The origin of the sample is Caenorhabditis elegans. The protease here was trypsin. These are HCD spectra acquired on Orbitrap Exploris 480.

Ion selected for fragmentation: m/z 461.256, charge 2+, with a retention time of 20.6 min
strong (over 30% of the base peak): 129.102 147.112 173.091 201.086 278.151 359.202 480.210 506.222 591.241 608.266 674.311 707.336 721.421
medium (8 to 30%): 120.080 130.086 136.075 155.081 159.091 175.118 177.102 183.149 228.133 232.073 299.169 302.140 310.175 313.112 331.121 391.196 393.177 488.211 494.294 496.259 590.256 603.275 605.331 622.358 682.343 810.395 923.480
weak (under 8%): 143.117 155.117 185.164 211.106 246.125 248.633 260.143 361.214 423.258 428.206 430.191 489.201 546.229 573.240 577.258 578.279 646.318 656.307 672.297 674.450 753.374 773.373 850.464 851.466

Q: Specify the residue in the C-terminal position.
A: The residue is lysine (K).

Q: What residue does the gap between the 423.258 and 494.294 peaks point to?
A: The residue matching the gap of 71.036 is alanine (A), residue mass 71.037.

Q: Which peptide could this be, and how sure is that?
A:
#1 AEVQAIYK: high

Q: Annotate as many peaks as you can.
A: 129.10 -> y1-H2O, 130.09 -> y1-NH3, 136.08 -> imm. Y, 147.11 -> y1, 173.09 -> a2, 201.09 -> b2, 299.17 -> VQA internal, 310.18 -> y2, 361.21 -> y6^2, 423.26 -> y3, 494.29 -> y4, 605.33 -> y5-NH3, 622.36 -> y5, 721.42 -> y6, 850.46 -> y7, 851.47 -> y7 isotope

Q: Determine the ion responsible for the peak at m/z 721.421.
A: The ion y6 accounts for m/z 721.421: the last 6 residues (VQAIYK), charge 1+.

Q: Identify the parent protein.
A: Rho-GAP domain-containing protein (rga-4, A0A0K3AW57), residues 99 to 106 (shared; other genes: 1).

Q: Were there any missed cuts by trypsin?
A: No site was missed.